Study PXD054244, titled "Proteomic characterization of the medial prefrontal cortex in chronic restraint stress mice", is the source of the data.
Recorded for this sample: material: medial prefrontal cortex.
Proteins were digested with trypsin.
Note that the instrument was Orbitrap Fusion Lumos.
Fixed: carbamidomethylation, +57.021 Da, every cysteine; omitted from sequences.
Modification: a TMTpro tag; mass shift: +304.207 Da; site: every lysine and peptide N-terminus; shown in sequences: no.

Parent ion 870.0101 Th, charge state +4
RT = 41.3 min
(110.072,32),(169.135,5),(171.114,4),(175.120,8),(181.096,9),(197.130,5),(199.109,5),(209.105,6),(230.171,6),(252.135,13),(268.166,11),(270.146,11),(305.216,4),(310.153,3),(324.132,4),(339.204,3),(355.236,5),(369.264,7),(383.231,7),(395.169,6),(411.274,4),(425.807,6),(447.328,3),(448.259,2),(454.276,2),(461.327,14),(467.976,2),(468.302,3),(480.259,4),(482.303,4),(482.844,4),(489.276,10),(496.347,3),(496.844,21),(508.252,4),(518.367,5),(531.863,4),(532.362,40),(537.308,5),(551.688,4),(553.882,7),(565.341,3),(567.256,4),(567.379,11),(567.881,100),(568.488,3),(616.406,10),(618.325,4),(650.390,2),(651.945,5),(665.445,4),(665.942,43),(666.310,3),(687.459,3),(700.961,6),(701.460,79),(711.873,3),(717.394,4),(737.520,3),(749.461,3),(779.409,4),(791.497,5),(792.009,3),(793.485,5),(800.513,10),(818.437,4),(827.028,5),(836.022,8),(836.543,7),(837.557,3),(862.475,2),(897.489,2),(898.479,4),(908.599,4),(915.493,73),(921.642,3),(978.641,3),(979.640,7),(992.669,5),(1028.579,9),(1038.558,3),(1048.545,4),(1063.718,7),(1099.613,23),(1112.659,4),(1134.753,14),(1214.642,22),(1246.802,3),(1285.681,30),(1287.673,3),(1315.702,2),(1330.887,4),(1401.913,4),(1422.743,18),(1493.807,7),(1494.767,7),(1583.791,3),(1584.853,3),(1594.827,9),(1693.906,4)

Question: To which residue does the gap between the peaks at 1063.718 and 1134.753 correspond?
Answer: The spacing comes out at 71.035. That corresponds to alanine (A), residue mass 71.037.

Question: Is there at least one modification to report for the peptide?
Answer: Modifications to report: none.

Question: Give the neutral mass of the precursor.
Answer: Result 3476.011 Da; calc: (m/z − 1.00728) × 4.

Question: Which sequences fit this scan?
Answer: KLAAAAPVAPTAIVTAHADAIPTVEATAAR (99%)

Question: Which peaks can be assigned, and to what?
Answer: 110.072 -> H immonium, 169.135 -> internal PV-CO, 171.114 -> internal VA, 175.120 -> y1, 197.130 -> internal PV, 199.109 -> internal PT, 209.105 -> internal AH, 252.135 -> internal APT-H2O, 268.166 -> internal APV, 270.146 -> internal APT, 305.216 -> cleaved tag, 310.153 -> internal TAH, 324.132 -> internal HAD, 339.204 -> internal AAPV, 369.264 -> b1++, 383.231 -> internal PTAI, 395.169 -> internal AHAD, 425.807 -> b2++, 461.327 -> b3++, 482.303 -> internal PTAIV, 489.276 -> y5, 496.844 -> b4++, 532.362 -> b5++, 537.308 -> internal PVAPTA, 567.881 -> b6++, 616.406 -> b7++, 618.325 -> y6, 665.942 -> b8++, 701.460 -> b9++, 711.873 -> y14++, 717.394 -> y7, 737.520 -> b1, 791.497 -> b11-H2O++, 793.485 -> b19+++, 800.513 -> b11++, 818.437 -> y8, 827.028 -> b12-H2O++, 836.022 -> b12++, 897.489 -> y9-H2O, 915.493 -> y9, 921.642 -> b3, 992.669 -> b4, 1028.579 -> y10, 1038.558 -> y21++, 1063.718 -> b5, 1099.613 -> y11, 1134.753 -> b6, 1214.642 -> y12, 1285.681 -> y13, 1330.887 -> b8, 1401.913 -> b9, 1422.743 -> y14, 1594.827 -> y16, 1693.906 -> y17

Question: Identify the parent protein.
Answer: Protein piccolo (Pclo, Q9QYX7), residues 2372 to 2401.